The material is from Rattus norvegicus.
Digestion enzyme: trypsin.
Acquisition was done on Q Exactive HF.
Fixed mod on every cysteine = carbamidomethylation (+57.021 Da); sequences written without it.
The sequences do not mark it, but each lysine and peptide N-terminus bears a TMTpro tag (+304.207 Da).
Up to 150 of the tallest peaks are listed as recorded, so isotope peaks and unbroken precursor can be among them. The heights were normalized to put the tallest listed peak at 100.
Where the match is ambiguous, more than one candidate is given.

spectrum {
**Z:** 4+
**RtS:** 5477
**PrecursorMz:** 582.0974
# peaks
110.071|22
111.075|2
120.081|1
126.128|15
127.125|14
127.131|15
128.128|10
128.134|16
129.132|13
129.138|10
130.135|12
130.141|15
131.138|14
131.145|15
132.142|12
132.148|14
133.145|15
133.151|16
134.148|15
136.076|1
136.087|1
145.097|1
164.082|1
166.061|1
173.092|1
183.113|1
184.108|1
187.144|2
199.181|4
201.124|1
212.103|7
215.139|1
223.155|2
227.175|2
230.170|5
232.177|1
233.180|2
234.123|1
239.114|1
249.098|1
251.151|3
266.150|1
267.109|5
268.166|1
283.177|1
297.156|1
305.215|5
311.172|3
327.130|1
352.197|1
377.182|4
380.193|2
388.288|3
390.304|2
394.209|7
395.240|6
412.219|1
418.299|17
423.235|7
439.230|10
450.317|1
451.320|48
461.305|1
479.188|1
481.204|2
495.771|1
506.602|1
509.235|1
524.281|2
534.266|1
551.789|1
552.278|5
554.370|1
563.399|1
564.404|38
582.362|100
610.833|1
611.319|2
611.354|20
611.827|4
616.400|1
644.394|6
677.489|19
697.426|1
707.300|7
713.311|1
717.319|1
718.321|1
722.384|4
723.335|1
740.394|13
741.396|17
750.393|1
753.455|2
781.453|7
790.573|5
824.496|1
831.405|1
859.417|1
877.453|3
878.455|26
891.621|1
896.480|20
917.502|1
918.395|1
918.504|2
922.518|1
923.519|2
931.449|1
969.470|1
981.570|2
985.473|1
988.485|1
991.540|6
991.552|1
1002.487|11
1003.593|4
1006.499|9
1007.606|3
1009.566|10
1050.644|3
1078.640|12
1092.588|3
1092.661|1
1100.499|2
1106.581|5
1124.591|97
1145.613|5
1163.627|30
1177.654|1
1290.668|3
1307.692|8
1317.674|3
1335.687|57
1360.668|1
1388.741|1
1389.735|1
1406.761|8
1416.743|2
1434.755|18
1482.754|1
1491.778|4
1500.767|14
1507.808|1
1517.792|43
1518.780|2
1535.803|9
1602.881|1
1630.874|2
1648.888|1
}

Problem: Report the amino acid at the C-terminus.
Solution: K = lysine.

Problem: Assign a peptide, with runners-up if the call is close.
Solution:
* IPEHDLDPNVTIILK | 99%

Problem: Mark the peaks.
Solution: 110.071 imm(H), 111.075 imm(H) isotope, 126.128 reporter, 127.125 reporter, 127.131 reporter, 128.128 reporter, 128.134 reporter, 129.132 reporter, 129.138 reporter, 130.135 reporter, 130.141 reporter, 131.138 reporter, 131.145 reporter, 132.142 reporter, 132.148 reporter, 133.145 reporter, 133.151 reporter, 134.148 reporter, 183.113 int(VT-H2O), 184.108 int(PN-CO), 187.144 int(TI-CO), 199.181 int(II-CO), 201.124 int(VT), 212.103 int(PN), 215.139 int(TI), 227.175 int(II), 239.114 int(EH-CO), 249.098 int(EH-H2O), 267.109 int(EH), 305.215 intact tag, 311.172 int(PNV), 327.130 int(DPN), 390.304 a1, 412.219 int(PNVT), 418.299 b1, 451.320 y1, 479.188 int(PEHD), 481.204 int(HDLD), 564.404 y2, 616.400 a3, 644.394 b3, 677.489 y3, 707.300 int(PEHDLD), 753.455 a4, 781.453 b4, 790.573 y4, 891.621 y5, 896.480 b5, 981.570 a6, 991.552 b6-H2O, 1009.566 b6, 1106.581 b7-H2O, 1124.591 b7, 1307.692 a9, 1317.674 b9-H2O, 1335.687 b9, 1406.761 a10, 1416.743 b10-H2O, 1434.755 b10, 1507.808 a11, 1517.792 b11-H2O, 1535.803 b11, 1630.874 b12-H2O, 1648.888 b12

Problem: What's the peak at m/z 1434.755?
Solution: m/z 1434.755 is labelled b10, which refers to the first 10 residues (IPEHDLDPNV), charge 1+.

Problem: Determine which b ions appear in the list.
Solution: b1, b3, b4, b5, b6, b7, b9, b10, b11 and b12.

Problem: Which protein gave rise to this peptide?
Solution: Ribosome-binding protein 1 (Rrbp1, F1M853), residues 83 to 97; it is shared, with other genes numbering 1.

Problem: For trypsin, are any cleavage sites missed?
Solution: No missed cleavages.